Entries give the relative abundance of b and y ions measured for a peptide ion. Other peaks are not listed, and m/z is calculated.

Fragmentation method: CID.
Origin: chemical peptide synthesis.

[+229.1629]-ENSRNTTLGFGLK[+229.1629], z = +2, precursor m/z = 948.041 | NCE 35
359.213[6] "b1"
376.276[35] "y1"
432.281[1] "y6 2+"
473.256[4] "b2"
489.360[9] "y2"
546.381[29] "y3"
560.288[3] "b3"
573.309[2] "b8 2+"
601.820[9] "b9 2+"
668.401[2] "y10 2+"
675.354[7] "b10 2+"
693.450[13] "y4"
703.865[13] "b11 2+"
711.917[7] "y11 2+"
716.389[16] "b4"
750.471[46] "y5"
760.407[26] "b12 2+"
768.938[100] "y12 2+"
830.432[8] "b5"
863.555[15] "y6"
931.479[23] "b6"
964.603[15] "y7"
1032.527[7] "b7"
1065.651[10] "y8"
1145.611[23] "b8"
1179.693[14] "y9"
1202.633[9] "b9"
1335.795[4] "y10"
1349.701[23] "b10"
1406.723[11] "b11"
1422.827[5] "y11"
1519.807[31] "b12"
1536.870[9] "y12"

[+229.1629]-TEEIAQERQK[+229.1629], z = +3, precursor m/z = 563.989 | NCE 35
252.671[1] "y2 2+"
330.721[58] "y3 2+"
331.218[39] "b1"
376.276[39] "y1"
395.243[5] "y4 2+"
459.272[10] "y5 2+"
460.260[28] "b2"
494.790[12] "y6 2+"
504.334[48] "y2"
551.333[100] "y7 2+"
589.303[53] "b3"
593.817[20] "b8 2+"
615.854[27] "y8 2+"
657.846[11] "b9 2+"
660.435[6] "y3"
680.375[37] "y9 2+"
702.387[48] "b4"
773.424[44] "b5"
789.478[3] "y4"
901.483[18] "b6"
917.537[1] "y5"
988.574[3] "y6"
1030.525[13] "b7"
1186.627[1] "b8"
1359.743[1] "y9"

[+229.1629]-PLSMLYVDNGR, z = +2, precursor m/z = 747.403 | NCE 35
346.183[73] "y3"
362.175[3] "y6 2+"
440.307[19] "b2"
461.210[10] "y4"
527.339[21] "b3"
560.279[9] "y5"
584.295[3] "y10 2+"
658.380[34] "b4"
723.342[24] "y6"
771.464[45] "b5"
836.426[19] "y7"
934.527[48] "b6"
967.467[16] "y8"
1033.595[30] "b7"
1054.499[27] "y9"
1148.622[100] "b8"
1167.583[9] "y10"
1262.665[4] "b9"
1319.687[10] "b10"

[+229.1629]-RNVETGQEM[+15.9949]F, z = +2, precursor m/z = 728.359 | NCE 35
500.314[11] "b2"
507.780[33] "b7 2+"
572.301[100] "b8 2+"
599.383[22] "b3"
645.819[67] "b9 2+"
829.473[11] "b5"
1014.553[22] "b7"
1143.596[22] "b8"

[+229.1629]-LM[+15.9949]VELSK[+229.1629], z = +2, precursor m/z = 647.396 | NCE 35
343.254[85] "b1"
376.276[39] "y1"
463.308[68] "y2"
476.273[1] "y6 2+"
490.290[39] "b2"
576.392[100] "y3"
589.358[23] "b3"
705.434[81] "y4"
718.401[49] "b4"
804.503[66] "y5"
831.485[30] "b5"
918.517[15] "b6"
951.538[49] "y6"

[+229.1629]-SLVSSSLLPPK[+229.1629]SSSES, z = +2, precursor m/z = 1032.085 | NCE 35
317.202[2] "b1"
430.286[7] "b2"
529.355[11] "b3"
616.387[8] "b4"
637.364[1] "y10 2+"
703.419[9] "b5"
784.495[13] "b11 2+"
790.451[15] "b6"
817.446[4] "y14 2+"
828.011[11] "b12 2+"
853.446[8] "y6"
871.527[9] "b13 2+"
873.988[5] "y15 2+"
903.535[38] "b7"
915.043[15] "b14 2+"
950.499[14] "y7"
979.564[38] "b15 2+"
1016.619[71] "b8"
1047.552[100] "y8"
1113.672[2] "b9"
1160.636[16] "y9"
1210.724[1] "b10"
1273.720[7] "y10"
1360.752[6] "y11"
1447.784[4] "y12"
1534.816[8] "y13"
1633.885[2] "y14"
1655.014[1] "b12"

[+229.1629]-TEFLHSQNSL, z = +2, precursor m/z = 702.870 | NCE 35
331.218[3] "b1"
333.177[5] "y3"
399.709[4] "y7 2+"
429.240[13] "b5 2+"
460.260[8] "b2"
461.235[4] "y4"
472.756[11] "b6 2+"
473.243[6] "y8 2+"
536.785[31] "b7 2+"
537.764[8] "y9 2+"
548.267[10] "y5"
593.806[98] "b8 2+"
607.329[15] "b3"
637.322[100] "b9 2+"
685.326[72] "y6"
720.413[32] "b4"
798.410[4] "y7"
857.472[53] "b5"
944.504[16] "b6"
945.479[9] "y8"
1072.562[5] "b7"
1074.521[1] "y9"

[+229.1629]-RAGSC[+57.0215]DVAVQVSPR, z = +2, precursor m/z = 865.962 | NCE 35
359.204[11] "y3"
386.271[11] "b1"
458.272[5] "y4"
488.248[5] "b7 2+"
523.766[11] "b8 2+"
573.300[16] "b9 2+"
586.331[16] "y5"
637.330[47] "b10 2+"
673.330[11] "y13 2+"
685.399[21] "y6"
686.864[37] "b11 2+"
730.380[16] "b12 2+"
756.436[26] "y7"
761.393[11] "b5"
778.906[58] "b13 2+"
855.505[79] "y8"
876.419[100] "b6"
970.532[5] "y9"
975.488[11] "b7"
1046.525[5] "b8"
1145.594[11] "b9"
1273.652[11] "b10"
1274.616[11] "y12"
1345.653[37] "y13"
1372.720[16] "b11"
1459.752[21] "b12"
1556.805[16] "b13"

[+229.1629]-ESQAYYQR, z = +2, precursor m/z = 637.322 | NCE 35
303.178[4] "y2"
359.213[29] "b1"
414.704[3] "y6 2+"
446.245[13] "b2"
466.241[11] "y3"
574.303[34] "b3"
629.304[18] "y4"
645.341[49] "b4"
700.341[19] "y5"
808.404[100] "b5"
828.400[15] "y6"
915.432[60] "y7"
971.467[59] "b6"
1099.526[38] "b7"

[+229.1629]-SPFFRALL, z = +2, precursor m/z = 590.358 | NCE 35
245.186[3] "y2"
316.223[3] "y3"
317.202[40] "b1"
432.750[71] "b5 2+"
468.269[21] "b6 2+"
472.324[3] "y4"
524.811[68] "b7 2+"
561.323[28] "b3"
619.393[5] "y5"
708.392[15] "b4"
766.461[4] "y6"
863.514[100] "y7"
864.493[45] "b5"

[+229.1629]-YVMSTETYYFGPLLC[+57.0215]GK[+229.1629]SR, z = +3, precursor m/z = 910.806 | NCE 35
338.719[9] "y4 2+"
393.234[52] "b1"
418.734[5] "y5 2+"
475.276[7] "y6 2+"
492.302[55] "b2"
531.818[2] "y7 2+"
580.345[70] "y8 2+"
608.855[84] "y9 2+"
619.409[7] "y3"
623.342[48] "b3"
676.430[25] "y4"
682.390[68] "y10 2+"
710.374[32] "b4"
763.921[57] "y11 2+"
811.422[32] "b5"
836.461[66] "y5"
845.453[36] "y12 2+"
895.977[100] "y13 2+"
940.465[45] "b6"
949.545[30] "y6"
960.498[18] "y14 2+"
1011.022[16] "y15 2+"
1041.512[45] "b7"
1054.538[52] "y16 2+"
1062.629[11] "y7"
1120.058[32] "y17 2+"
1159.682[55] "y8"
1169.592[93] "y18 2+"
1204.576[45] "b8"
1216.703[98] "y9"
1235.134[11] "b17 2+"
1278.650[45] "b18 2+"
1363.772[45] "y10"
1367.639[39] "b9"
1514.708[18] "b10"
1526.835[14] "y11"
1571.729[20] "b11"
1668.782[7] "b12"
1689.898[2] "y12"
1894.950[2] "b14"

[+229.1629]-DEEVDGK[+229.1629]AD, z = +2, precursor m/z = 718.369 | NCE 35
345.197[13] "b1"
474.240[12] "b2"
562.340[3] "y3"
603.282[26] "b3"
616.332[24] "b7 2+"
619.361[98] "y4"
651.851[46] "b8 2+"
702.351[36] "b4"
734.388[9] "y5"
817.378[100] "b5"
833.457[19] "y6"
874.399[5] "b6"
962.499[12] "y7"
1091.542[9] "y8"